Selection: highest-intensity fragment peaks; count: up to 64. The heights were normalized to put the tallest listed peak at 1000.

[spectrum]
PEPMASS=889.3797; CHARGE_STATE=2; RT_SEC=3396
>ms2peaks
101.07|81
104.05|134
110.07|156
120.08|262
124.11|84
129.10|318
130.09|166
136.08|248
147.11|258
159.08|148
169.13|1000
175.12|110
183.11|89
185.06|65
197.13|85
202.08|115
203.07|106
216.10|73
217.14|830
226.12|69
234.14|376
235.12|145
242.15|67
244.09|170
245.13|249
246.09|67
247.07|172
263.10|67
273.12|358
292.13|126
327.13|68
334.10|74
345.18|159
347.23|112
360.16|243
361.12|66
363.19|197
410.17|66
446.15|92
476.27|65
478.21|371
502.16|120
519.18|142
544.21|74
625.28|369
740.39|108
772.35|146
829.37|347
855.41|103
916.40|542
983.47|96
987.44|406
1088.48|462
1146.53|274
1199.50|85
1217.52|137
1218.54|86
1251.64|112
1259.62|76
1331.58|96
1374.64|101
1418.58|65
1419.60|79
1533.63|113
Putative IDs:
1. LMDSNETASGFFDESK (prob. 0.99)
Intensity explained: 64%; Cleavages seen: 14 of 15; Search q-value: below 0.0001; Residues whose order the peaks leave open: L1-M2
Matched peaks: 147.11 -> y1+ | 234.14 -> y2+ | 363.19 -> y3+ | 478.21 -> y4+ | 625.28 -> y5+ | 772.35 -> y6+ | 829.37 -> y7+ | 916.40 -> y8+ | 987.44 -> y9+ | 1088.48 -> y10+ | 1217.52 -> y11+ | 1331.58 -> y12+ | 1533.63 -> y14+ | 245.13 -> b2+ | 360.16 -> b3+ | 129.10 -> y1-H2O+ | 130.09 -> y1-NH3+ | 345.18 -> y3-H2O+ | 544.21 -> b5-NH3+ | 217.14 -> a2+ | 159.08 -> int. AS | 185.06 -> int. DS-H2O | 202.08 -> int. SN | 203.07 -> int. DS | 216.10 -> int. ASG | 244.09 -> int. NE | 247.07 -> int. MD | 263.10 -> int. FD | 292.13 -> int. SGF | 334.10 -> int. MDS | 410.17 -> int. FFD | 446.15 -> int. DSNE | 104.05 -> imm M | 120.08 -> imm F

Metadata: Source organism: Drosophila melanogaster. Protein digestion was performed with trypsin. Mass spectrometer Q Exactive, fragmentation HCD.